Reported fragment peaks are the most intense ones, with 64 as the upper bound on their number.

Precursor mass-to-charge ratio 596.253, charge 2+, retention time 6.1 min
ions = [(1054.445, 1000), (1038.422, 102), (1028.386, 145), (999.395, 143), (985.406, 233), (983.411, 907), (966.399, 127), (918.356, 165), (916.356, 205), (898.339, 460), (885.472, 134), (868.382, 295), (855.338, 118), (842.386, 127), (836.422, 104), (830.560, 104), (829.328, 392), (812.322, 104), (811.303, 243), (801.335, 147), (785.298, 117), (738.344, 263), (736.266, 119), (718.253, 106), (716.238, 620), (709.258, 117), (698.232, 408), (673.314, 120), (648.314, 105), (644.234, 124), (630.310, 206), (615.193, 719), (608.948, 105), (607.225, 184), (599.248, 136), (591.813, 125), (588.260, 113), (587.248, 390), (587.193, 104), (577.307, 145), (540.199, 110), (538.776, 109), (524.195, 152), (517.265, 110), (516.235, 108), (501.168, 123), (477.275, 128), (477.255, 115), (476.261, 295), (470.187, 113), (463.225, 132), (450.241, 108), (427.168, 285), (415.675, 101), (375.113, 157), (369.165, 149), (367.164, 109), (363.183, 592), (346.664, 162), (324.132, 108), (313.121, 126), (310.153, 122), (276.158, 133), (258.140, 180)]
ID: HADMC(+57.02)TLSEK [confident, 99%]
Calculated monoisotopic mass: 1190.5060 Da | Matched intensity: 55% | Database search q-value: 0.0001 | Precursor neutral mass: 1190.491 Da | Cleavage: one end was not made by the enzyme
Identified fragments: 258.140 is y2-H2O, 276.158 is y2, 324.132 is b3, 363.183 is y3, 476.261 is y4, 577.307 is y5, 587.248 is parent-H2O++, 615.193 is b5, 698.232 is b6-H2O, 716.238 is b6, 801.335 is a7, 811.303 is b7-H2O, 829.328 is b7, 868.382 is y7, 898.339 is b8-H2O, 916.356 is b8, 966.399 is y8-NH3, 983.411 is y8, 1054.445 is y9

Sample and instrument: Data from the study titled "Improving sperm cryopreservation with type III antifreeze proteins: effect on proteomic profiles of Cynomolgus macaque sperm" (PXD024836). Enzyme: trypsin. Run on timsTOF Pro.